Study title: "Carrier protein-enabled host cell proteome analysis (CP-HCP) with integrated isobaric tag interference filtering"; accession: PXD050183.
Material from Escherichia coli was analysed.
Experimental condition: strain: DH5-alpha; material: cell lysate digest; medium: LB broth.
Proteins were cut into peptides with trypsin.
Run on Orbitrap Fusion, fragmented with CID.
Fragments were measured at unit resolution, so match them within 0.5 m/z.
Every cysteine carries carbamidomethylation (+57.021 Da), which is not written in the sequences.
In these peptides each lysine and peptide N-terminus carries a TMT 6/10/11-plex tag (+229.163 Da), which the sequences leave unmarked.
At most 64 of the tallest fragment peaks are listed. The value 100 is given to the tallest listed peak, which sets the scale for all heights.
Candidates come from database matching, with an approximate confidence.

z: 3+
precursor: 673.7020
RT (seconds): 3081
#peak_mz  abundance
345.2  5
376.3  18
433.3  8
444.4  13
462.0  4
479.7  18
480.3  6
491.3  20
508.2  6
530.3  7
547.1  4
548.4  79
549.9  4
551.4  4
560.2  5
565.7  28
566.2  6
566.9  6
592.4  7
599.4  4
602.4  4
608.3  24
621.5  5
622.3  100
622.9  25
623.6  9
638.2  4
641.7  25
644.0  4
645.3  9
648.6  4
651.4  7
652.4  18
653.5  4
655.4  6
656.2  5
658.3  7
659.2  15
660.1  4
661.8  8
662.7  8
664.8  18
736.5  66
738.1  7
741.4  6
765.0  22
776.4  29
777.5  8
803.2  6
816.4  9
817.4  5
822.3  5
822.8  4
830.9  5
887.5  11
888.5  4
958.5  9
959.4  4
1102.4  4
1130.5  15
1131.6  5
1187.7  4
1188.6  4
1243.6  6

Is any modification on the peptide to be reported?
No.

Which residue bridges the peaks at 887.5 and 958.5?
The match is alanine (A): gap 71.0, residue mass 71.0.

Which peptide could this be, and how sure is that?
1. DPQVFAAGDIVEGDK: secure

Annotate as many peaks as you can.
- 345.2: b1
- 376.3: y1
- 444.4: b6^2
- 479.7: b7^2
- 491.3: y2
- 508.2: b8^2
- 530.3: y3-18
- 548.4: y3
- 565.7: b9^2
- 602.4: y10^2
- 622.3: b10^2
- 651.4: b4-18
- 652.4: b4-17
- 653.5: b4-17+i
- 736.5: b12^2
- 765.0: b13^2
- 776.4: y5
- 777.5: y5+i
- 816.4: b5
- 817.4: b5+i
- 887.5: b6
- 888.5: b6+i
- 958.5: b7
- 959.4: b7+i
- 1130.5: b9
- 1131.6: b9+i
- 1243.6: b10

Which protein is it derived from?
NAD-dependent dihydropyrimidine dehydrogenase subunit PreT (preT, Q8X645), residues 372 to 386.

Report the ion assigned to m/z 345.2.
That peak, m/z 345.2, is b1: the first residue (D), charge 1+.

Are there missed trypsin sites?
No missed sites.